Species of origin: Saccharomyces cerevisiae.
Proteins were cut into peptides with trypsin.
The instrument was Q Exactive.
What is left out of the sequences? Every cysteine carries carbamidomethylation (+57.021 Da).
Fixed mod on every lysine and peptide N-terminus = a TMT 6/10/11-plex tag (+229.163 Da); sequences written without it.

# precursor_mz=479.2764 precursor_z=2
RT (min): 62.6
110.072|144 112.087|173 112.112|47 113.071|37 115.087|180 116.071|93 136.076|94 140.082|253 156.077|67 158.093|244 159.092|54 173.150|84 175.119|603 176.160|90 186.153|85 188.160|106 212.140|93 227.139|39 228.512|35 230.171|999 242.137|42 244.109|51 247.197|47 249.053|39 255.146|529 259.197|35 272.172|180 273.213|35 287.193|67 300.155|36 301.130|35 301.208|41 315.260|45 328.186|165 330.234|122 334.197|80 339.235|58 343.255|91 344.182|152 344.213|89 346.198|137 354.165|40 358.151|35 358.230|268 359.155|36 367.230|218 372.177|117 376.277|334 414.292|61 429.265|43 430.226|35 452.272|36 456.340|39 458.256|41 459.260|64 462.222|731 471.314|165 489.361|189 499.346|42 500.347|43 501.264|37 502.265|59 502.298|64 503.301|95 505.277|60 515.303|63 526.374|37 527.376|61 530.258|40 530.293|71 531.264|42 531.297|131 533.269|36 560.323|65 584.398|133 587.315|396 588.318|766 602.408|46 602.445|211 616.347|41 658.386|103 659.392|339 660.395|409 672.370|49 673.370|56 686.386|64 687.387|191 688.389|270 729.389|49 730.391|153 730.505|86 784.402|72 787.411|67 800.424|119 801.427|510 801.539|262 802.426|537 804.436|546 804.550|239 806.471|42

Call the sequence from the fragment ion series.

Neutral precursor mass: 956.538 Da, from m/z 479.2764 at charge 2+.

From a start of one proton (1.007), the b ions read from the N-terminal end:
b1 287.193: +286.186 = G with the terminal +229.16
b2 344.213: +57.020 = G
b3 530.293: +186.080 = W
b4 587.315: +57.022 = G
b5 686.386: +99.071 = V
Gap between the last b ion and the whole peptide (MH+, less water): 253.15 = a gap, perhaps P + R

Sequence with mass gaps: GGWGV<gap 253.15>.

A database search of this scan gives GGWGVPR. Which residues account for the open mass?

253.15 = PR (calculated 253.154)
Peptide mass: 956.539 Da (calculated).

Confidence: 98%
Fragment ions: y1 (175.119), y2 (272.172), b1 (287.193), b2 (344.213), b3 (530.293), b4 (587.315), b5 (686.386), y1-NH3 (158.093), y2-NH3 (255.146), a1 (259.197), a3 (502.298), a5 (658.386), Imm-R-NH3 (112.087), Imm-W (159.092), tag ion (230.171)